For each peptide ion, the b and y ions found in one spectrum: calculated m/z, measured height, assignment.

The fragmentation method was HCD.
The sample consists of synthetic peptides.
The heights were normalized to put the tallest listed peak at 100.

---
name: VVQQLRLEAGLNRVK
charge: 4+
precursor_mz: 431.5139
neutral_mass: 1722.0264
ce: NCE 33
mzs: [147.113, 199.144, 246.181, 258.666, 315.208, 327.203, 343.719, 379.238, 385.903, 402.282, 423.598, 466.284, 500.301, 508.970, 516.325, 526.314, 541.993, 578.352, 629.409, 634.893, 686.431, 698.923, 757.468, 762.952, 886.510, 999.595]
intensities: [13.46, 28.86, 3.85, 3.85, 11.54, 1.92, 21.15, 26.93, 1.92, 5.77, 5.77, 7.69, 5.77, 9.61, 53.86, 3.85, 5.77, 23.07, 15.38, 69.24, 40.38, 100.00, 32.69, 38.45, 5.77, 3.85]
ann: ["y1", "b2", "y2", "y4²⁺", "y5²⁺", "b3", "y6²⁺", "y7²⁺", "y10³⁺", "y3", "y11³⁺", "y12³⁺", "y9²⁺", "y13³⁺", "y4", "b14³⁺", "y14³⁺", "y10²⁺", "y5", "y11²⁺", "y6", "y12²⁺", "y7", "y13²⁺", "y8", "y9"]

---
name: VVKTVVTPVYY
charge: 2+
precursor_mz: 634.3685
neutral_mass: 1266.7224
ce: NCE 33
mzs: [182.081, 199.144, 327.239, 345.145, 364.239, 412.766, 428.287, 462.300, 527.355, 541.266, 626.424, 642.313, 727.471, 824.524, 923.592, 1069.593, 1086.656]
intensities: [45.00, 10.00, 5.00, 100.00, 3.00, 17.00, 23.00, 2.00, 14.00, 20.00, 20.00, 9.00, 38.99, 10.00, 47.00, 5.00, 4.00]
ann: ["y1", "b2", "b3", "y2", "b7²⁺", "b8²⁺", "b4", "b9²⁺", "b5", "y4", "b6", "y5", "b7", "b8", "b9", "y9", "b10"]

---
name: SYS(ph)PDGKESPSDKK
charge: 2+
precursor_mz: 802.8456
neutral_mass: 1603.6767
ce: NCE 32
mzs: [147.113, 251.103, 275.208, 390.235, 418.101, 477.267, 488.259, 545.772, 574.320, 594.299, 661.352, 790.394, 918.489, 944.340, 975.511, 1031.372, 1090.537, 1187.590, 1330.484]
intensities: [21.00, 7.00, 79.98, 5.00, 18.01, 4.00, 9.00, 6.00, 32.01, 100.00, 29.00, 23.00, 8.00, 2.00, 35.01, 4.00, 12.00, 52.98, 7.00]
ann: ["y1", "b2", "y2", "y3", "b3", "y4", "y9²⁺", "y10²⁺", "y5", "y11²⁺", "y6", "y7", "y8", "b8", "y9", "b9", "y10", "y11", "b12"]

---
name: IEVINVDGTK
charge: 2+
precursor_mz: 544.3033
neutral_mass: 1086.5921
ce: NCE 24
mzs: [147.113, 243.134, 305.182, 342.202, 373.706, 420.209, 423.240, 455.286, 487.761, 519.277, 633.320, 746.404, 845.473, 974.515]
intensities: [1.00, 83.98, 5.00, 23.00, 1.00, 5.00, 6.00, 3.00, 2.00, 4.00, 29.00, 42.99, 100.00, 23.00]
ann: ["y1", "b2", "y3", "b3", "y7²⁺", "y4", "y8²⁺", "b4", "y9²⁺", "y5", "y6", "y7", "y8", "y9"]

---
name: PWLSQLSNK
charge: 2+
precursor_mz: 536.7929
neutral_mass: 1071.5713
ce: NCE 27
mzs: [147.113, 261.156, 284.139, 348.188, 397.223, 461.272, 484.255, 488.267, 589.330, 612.314, 676.362, 725.398, 789.446, 812.430, 926.473, 975.526]
intensities: [7.00, 7.00, 74.02, 12.00, 16.00, 10.00, 5.00, 6.00, 8.00, 5.00, 43.99, 5.00, 100.00, 2.00, 3.00, 38.99]
ann: ["y1", "y2", "b2", "y3", "b3", "y4", "b4", "y8²⁺", "y5", "b5", "y6", "b6", "y7", "b7", "b8", "y8"]

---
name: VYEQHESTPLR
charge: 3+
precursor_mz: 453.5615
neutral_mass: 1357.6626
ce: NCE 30
mzs: [175.119, 193.132, 263.139, 288.203, 385.256, 420.222, 484.251, 486.303, 548.773, 573.336, 630.304, 702.378, 839.437, 967.496]
intensities: [29.00, 2.00, 9.00, 2.00, 27.00, 62.99, 16.00, 12.00, 35.01, 43.99, 100.00, 41.99, 27.00, 6.00]
ann: ["y1", "y3²⁺", "b2", "y2", "y3", "y7²⁺", "y8²⁺", "y4", "y9²⁺", "y5", "y10²⁺", "y6", "y7", "y8"]

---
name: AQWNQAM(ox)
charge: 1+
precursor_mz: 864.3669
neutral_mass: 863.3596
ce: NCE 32
mzs: [166.053, 200.103, 237.090, 386.182, 500.225, 665.271, 699.321]
intensities: [79.98, 41.99, 49.00, 37.99, 100.00, 37.01, 26.00]
ann: ["y1", "b2", "y2", "b3", "b4", "y5", "b6"]